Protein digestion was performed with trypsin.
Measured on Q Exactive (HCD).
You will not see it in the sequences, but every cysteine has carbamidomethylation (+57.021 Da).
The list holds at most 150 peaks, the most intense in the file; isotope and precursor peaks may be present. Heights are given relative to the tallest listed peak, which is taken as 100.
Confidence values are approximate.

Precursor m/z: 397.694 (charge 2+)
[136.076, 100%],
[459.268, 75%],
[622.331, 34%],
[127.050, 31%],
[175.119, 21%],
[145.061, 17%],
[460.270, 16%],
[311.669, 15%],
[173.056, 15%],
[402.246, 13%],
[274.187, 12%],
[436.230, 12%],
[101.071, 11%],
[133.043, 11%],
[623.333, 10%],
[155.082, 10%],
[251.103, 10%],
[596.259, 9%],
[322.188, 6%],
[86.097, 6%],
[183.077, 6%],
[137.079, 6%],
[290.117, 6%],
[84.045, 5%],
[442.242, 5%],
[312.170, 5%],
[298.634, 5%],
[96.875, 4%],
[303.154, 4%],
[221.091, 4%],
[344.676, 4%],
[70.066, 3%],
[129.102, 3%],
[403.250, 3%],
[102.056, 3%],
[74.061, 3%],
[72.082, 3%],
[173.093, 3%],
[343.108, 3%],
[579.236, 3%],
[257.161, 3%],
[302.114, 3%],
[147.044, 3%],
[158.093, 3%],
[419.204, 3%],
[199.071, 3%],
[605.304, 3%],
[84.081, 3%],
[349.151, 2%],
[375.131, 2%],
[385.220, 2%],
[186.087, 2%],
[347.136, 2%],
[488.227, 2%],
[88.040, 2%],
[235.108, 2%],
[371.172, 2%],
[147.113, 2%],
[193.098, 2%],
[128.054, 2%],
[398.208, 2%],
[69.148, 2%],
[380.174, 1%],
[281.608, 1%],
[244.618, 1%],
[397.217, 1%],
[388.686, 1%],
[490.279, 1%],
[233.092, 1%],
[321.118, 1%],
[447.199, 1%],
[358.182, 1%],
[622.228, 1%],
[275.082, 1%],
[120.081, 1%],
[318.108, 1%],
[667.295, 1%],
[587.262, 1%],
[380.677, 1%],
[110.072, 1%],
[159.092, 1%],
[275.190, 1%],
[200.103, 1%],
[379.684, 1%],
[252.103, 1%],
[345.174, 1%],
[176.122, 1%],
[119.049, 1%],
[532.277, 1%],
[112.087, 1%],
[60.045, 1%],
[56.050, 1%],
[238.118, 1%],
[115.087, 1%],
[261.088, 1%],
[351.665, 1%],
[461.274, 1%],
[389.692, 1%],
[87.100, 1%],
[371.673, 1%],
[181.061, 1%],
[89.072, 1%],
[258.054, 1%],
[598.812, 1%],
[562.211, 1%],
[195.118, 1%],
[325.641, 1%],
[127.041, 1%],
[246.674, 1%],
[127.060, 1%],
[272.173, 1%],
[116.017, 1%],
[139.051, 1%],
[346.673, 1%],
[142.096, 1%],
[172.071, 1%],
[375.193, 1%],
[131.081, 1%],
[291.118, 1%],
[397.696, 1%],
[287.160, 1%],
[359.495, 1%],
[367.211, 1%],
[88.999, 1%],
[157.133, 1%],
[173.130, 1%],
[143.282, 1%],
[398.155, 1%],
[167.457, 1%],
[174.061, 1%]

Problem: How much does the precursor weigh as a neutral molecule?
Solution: First m/z − 1.00728, then × 2: 793.373 Da.

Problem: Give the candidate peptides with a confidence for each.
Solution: GDYGQVR (0.95)

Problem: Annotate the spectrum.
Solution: 72.082 -> Imm-V; 84.045 -> Imm-Q-NH3; 88.040 -> Imm-D; 101.071 -> Imm-Q; 112.087 -> Imm-R-NH3; 136.076 -> Imm-Y; 137.079 -> Imm-Y 13C; 145.061 -> a2; 158.093 -> y1-NH3; 173.056 -> b2; 174.061 -> b2 13C; 175.119 -> y1; 176.122 -> y1 13C; 186.087 -> internal GQ; 193.098 -> internal YG-CO; 221.091 -> internal YG; 257.161 -> y2-NH3; 274.187 -> y2; 275.190 -> y2 13C; 303.154 -> y5-NH3(2+); 311.669 -> y5(2+); 312.170 -> y5(2+) 13C; 318.108 -> b3-H2O; 349.151 -> internal YGQ; 375.131 -> b4-H2O; 385.220 -> y3-NH3; 388.686 -> p-H2O(2+); 397.696 -> p(2+); 402.246 -> y3; 403.250 -> y3 13C; 442.242 -> y4-NH3; 459.268 -> y4; 460.270 -> y4 13C; 461.274 -> y4 13C2; 605.304 -> y5-NH3; 622.331 -> y5; 623.333 -> y5 13C

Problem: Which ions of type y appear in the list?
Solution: y1, y2, y3, y4 and y5.

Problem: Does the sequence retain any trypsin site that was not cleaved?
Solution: No missed cleavages.